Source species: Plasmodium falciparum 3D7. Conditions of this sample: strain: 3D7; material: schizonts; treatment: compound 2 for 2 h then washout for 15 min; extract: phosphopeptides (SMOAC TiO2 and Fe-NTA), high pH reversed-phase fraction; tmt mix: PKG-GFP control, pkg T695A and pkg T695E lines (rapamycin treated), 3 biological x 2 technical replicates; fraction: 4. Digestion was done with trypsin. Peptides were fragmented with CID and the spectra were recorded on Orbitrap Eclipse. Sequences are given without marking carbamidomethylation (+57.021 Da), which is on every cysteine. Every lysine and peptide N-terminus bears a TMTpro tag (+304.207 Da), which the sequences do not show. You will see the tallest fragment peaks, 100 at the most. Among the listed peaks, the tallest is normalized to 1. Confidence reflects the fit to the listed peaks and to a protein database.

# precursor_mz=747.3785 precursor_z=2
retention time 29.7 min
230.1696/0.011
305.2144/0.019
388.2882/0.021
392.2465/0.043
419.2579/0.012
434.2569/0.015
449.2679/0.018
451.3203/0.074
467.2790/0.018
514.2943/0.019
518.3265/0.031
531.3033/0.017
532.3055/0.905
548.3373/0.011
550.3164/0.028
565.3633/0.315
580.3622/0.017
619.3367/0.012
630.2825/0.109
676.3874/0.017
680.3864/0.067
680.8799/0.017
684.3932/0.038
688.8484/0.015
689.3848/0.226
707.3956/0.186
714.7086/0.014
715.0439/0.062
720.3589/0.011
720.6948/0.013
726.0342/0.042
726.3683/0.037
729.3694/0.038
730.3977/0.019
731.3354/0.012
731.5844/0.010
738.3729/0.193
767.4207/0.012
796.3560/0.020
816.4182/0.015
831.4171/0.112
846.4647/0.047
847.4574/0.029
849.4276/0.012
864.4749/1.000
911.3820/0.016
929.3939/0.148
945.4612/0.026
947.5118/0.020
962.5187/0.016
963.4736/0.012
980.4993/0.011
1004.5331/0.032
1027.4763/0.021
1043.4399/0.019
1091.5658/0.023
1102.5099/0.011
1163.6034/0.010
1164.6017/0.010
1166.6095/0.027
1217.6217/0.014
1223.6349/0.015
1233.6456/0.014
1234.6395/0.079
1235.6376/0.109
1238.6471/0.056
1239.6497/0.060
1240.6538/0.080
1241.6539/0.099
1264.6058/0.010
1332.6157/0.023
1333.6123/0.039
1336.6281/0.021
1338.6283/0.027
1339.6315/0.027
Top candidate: SGT[Phospho]PSDNK
Estimated confidence: 0.99
Modified residues: phosphorylation on T3
Molecular formula: C47[13C]14H103N12[15N]4O24P
Monoisotopic mass: 1492.7420 Da
Precursor mass error: +0.3 ppm
Share of listed intensity explained: 64%
Cleavages seen: 7 of 7
Taxon: Plasmodium falciparum
Precursor neutral mass: 1492.742 Da
Residues whose order the peaks leave open: none
Labelled peaks: whole tag at 305.2144, b1 at 392.2465, b2 at 449.2679, y1 at 451.3203, b3-H3PO4 at 532.3055, y2-NH3 at 548.3373, y2 at 565.3633, b3 at 630.2825, y3 at 680.3864, prec-H2O++ at 738.3729, y4 at 767.4207, b5-H2O at 796.3560, b6-H3PO4 at 831.4171, y5-H2O at 846.4647, y5 at 864.4749, b6-H2O at 911.3820, b6 at 929.3939, b7-H3PO4 at 945.4612, y6-H3PO4 at 947.5118, y7-H3PO4 at 1004.5331, y6-H2O at 1027.4763, b7 at 1043.4399, y7 at 1102.5099